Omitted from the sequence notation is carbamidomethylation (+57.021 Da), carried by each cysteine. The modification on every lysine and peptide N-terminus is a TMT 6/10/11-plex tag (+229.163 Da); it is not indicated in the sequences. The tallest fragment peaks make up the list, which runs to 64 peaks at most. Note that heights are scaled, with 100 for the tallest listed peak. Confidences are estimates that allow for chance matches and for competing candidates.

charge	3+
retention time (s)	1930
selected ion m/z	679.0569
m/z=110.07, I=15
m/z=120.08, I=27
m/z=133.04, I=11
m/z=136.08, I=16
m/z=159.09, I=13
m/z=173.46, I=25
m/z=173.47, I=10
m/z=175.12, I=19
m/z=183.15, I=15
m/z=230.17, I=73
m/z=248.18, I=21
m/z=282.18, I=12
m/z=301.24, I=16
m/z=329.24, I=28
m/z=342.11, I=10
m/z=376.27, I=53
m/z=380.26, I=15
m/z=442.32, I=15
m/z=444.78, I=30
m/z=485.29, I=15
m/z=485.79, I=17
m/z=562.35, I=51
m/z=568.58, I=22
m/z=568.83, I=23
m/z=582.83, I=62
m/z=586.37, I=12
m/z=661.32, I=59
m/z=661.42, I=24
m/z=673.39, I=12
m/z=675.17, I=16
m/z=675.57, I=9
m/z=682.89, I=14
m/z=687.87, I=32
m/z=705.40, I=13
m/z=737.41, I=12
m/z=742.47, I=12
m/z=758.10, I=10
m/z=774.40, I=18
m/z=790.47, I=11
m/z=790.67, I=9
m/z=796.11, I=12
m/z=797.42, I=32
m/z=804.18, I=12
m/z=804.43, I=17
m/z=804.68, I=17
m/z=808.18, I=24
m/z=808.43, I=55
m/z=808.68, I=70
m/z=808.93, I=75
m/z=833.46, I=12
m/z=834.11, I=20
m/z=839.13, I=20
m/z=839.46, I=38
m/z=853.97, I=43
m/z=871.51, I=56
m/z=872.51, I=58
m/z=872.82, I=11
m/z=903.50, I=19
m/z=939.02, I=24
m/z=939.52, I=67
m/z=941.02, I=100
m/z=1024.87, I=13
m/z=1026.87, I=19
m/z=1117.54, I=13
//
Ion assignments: no ion series assigned
Possible identities: unassigned

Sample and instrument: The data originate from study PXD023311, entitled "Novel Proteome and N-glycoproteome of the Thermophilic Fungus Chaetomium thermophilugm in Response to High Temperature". Source organism: Thermochaetoides thermophila. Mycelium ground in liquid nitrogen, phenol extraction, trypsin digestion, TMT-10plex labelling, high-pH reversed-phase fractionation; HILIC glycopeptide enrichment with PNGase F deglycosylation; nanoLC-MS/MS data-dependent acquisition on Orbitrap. Conditions of this sample: strain: CGMCC 3.17990; material: mycelium; medium: CCM medium; time: 3 days growth; temperature: 30, 50 and 55 °C mixed in one TMT set; fraction: 7. The digestion used trypsin. Precursors were fragmented using HCD; instrument: Q Exactive Plus.